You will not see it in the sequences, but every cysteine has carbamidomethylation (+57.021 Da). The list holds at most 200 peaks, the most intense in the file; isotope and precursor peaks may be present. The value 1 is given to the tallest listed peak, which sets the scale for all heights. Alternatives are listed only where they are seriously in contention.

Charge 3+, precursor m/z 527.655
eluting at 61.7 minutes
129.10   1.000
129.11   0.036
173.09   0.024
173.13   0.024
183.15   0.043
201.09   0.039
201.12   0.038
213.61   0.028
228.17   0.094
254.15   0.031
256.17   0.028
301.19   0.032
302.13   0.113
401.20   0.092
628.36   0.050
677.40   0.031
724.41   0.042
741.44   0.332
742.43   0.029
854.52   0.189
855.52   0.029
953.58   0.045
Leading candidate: VKVTAEVIGNLRGPK (prob. 90%)
Elemental formula: C70H125N21O20 | Theoretical neutral mass: 1579.9410 Da | Matched intensity: 88% | Bond coverage: 5 of 14 | Stretches of unproven order: V1-K2, V3-E6, G9-R12, G13-K15
Ion assignments:
| m/z | ion |
|---|---|
| 129.10 | y1-H2O |
| 129.11 | immonium R |
| 228.17 | b2 |
| 301.19 | y3 |
| 302.13 | internal TAE |
| 401.20 | internal VTAE |
| 628.36 | b6 |
| 677.40 | y13++ |
| 724.41 | y7-NH3 |
| 741.44 | y7 |
| 854.52 | y8 |
| 855.52 | y8 13C |
| 953.58 | y9 |

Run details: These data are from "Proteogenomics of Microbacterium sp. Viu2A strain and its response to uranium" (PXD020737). The origin of the sample is Microbacterium sp. Recorded for this sample: strain: Viu2A. For digestion, trypsin was used. Acquired on Q Exactive HF.